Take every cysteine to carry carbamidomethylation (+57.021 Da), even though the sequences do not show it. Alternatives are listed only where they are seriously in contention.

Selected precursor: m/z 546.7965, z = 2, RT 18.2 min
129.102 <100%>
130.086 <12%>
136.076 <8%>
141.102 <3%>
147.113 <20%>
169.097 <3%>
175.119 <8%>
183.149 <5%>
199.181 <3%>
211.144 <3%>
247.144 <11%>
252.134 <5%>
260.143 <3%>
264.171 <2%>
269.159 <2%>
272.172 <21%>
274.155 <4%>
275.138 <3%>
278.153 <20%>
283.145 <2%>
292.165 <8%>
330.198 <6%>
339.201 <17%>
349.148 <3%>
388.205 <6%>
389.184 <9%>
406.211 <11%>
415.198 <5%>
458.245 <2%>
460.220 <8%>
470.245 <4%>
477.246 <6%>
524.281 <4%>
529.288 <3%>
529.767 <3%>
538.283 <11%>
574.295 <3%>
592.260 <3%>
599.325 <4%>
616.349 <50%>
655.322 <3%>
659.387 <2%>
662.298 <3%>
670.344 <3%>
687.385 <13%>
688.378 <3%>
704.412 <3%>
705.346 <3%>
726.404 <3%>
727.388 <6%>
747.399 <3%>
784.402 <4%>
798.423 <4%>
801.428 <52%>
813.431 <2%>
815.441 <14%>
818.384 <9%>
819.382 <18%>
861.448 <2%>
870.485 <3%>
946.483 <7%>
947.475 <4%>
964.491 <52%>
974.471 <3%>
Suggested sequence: KYGQPIQMK (0.99)
PTMs: none | Formula: C49H81N13O13S | Matched intensity: 73% | Residues whose order the peaks leave open: G3-Q4
Explained peaks:
m/z 129.102: y1-H2O
m/z 130.086: y1-NH3
m/z 136.076: imm Y
m/z 147.113: y1
m/z 183.149: int PI-CO
m/z 211.144: int PI
m/z 260.143: y2-H2O
m/z 264.171: a2
m/z 274.155: b2-H2O
m/z 275.138: b2-NH3
m/z 278.153: y2
m/z 292.165: b2
m/z 339.201: int QPI
m/z 349.148: int YGQ
m/z 389.184: y3-NH3
m/z 406.211: y3
m/z 460.220: b4-NH3
m/z 470.245: int PIQM
m/z 477.246: b4
m/z 538.283: p-NH3^2
m/z 574.295: b5
m/z 599.325: y5-NH3
m/z 616.349: y5
m/z 659.387: a6
m/z 687.385: b6
m/z 784.402: y7-NH3
m/z 801.428: y7
m/z 815.441: b7
m/z 946.483: b8
m/z 964.491: y8

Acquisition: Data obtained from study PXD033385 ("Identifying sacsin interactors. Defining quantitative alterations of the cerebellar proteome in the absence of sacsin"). The study's record names Homo sapiens and Mus musculus. Sample conditions: strain: C57BL/6; material: cerebellum; genotype: Sacs knockout; extract: whole tissue lysate (8 M urea); method: Orbitrap Exploris 480. The sample was digested using trypsin. Fragmentation type: HCD.